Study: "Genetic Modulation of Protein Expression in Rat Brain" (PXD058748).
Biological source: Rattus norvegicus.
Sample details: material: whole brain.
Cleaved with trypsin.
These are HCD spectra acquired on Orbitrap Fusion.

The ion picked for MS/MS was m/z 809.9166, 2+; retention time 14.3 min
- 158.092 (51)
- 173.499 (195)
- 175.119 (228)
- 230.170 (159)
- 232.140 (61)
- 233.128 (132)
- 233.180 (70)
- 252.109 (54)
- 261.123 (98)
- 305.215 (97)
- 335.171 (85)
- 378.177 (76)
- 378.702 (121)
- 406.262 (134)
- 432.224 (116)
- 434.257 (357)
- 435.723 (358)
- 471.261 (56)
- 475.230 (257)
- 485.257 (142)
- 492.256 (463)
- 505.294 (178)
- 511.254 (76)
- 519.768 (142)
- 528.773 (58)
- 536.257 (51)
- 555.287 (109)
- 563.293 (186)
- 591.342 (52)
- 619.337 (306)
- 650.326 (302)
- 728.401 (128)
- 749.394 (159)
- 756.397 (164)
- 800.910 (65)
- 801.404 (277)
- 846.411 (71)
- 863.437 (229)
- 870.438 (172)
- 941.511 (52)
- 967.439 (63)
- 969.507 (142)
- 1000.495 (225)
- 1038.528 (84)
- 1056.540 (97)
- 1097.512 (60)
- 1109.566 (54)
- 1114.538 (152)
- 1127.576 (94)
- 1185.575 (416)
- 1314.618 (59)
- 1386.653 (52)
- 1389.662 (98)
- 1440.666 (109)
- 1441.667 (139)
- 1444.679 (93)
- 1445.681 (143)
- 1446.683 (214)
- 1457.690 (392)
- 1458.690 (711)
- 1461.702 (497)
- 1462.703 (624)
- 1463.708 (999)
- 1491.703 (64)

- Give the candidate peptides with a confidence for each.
  (tmtpro)-EANHNVSAPYGR, probability 0.99

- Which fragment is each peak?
  y1-NH3	158.092
y1	175.119
y2	232.140
int. PY-CO	233.128
int. NH	252.109
int. PY	261.123
tag ion	305.215
y3-NH3	378.177
a1	406.262
y8++	432.224
b1	434.257
y4-NH3	475.230
b6++	485.257
y4	492.256
b2	505.294
b7-H2O++	519.768
b7++	528.773
b8-H2O++	555.287
y5	563.293
a3	591.342
b3	619.337
y6	650.326
a4	728.401
y7	749.394
b4	756.397
parent-H2O++	800.910
parent-NH3++	801.404
y8-NH3	846.411
y8	863.437
b5	870.438
a6	941.511
b6	969.507
y9	1000.495
b7-H2O	1038.528
b7	1056.540
y10-NH3	1097.512
b8-H2O	1109.566
y10	1114.538
b8	1127.576
y11	1185.575

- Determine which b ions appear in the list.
  b1, b2, b3, b4, b5, b6, b7 and b8.

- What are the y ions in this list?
  y1, y2, y4, y5, y6, y7, y8, y9, y10 and y11.

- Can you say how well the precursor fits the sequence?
  The calculated m/z is 809.9165, so the error is +0.1 ppm.